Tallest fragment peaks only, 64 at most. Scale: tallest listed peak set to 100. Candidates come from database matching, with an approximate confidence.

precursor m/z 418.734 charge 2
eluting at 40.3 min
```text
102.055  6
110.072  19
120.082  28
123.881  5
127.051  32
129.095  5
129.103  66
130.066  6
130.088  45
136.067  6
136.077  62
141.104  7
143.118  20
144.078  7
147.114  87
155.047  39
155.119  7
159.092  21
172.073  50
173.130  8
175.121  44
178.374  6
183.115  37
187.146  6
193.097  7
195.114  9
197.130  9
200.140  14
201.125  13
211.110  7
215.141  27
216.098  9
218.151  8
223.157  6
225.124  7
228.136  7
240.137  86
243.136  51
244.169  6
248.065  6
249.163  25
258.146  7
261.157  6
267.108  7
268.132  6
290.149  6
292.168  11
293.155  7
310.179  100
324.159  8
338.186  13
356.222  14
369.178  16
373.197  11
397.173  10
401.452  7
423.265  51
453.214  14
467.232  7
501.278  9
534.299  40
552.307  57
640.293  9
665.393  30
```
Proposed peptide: GNIELYK - 98%
Modifications: none
Calculated mass: 835.4440 Da
Matched intensity: 58%
Order not shown by the fragments: G1-N2
Peak assignments: 102.055 = Imm-E, 129.103 = y1-H2O, 130.088 = y1-NH3, 136.077 = Imm-Y, 144.078 = a2, 147.114 = y1, 155.047 = b2-NH3, 172.073 = b2, 200.140 = internal NI-CO, 215.141 = internal IE-CO, 225.124 = internal IE-H2O, 228.136 = internal NI, 243.136 = internal IE, 268.132 = b3-NH3, 292.168 = y2-H2O, 293.155 = y2-NH3, 310.179 = y2, 356.222 = internal IEL, 397.173 = b4-NH3, 423.265 = y3, 534.299 = y4-H2O, 552.307 = y4, 665.393 = y5

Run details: Digest: trypsin. Note that the data were acquired on Orbitrap Fusion Lumos with HCD fragmentation.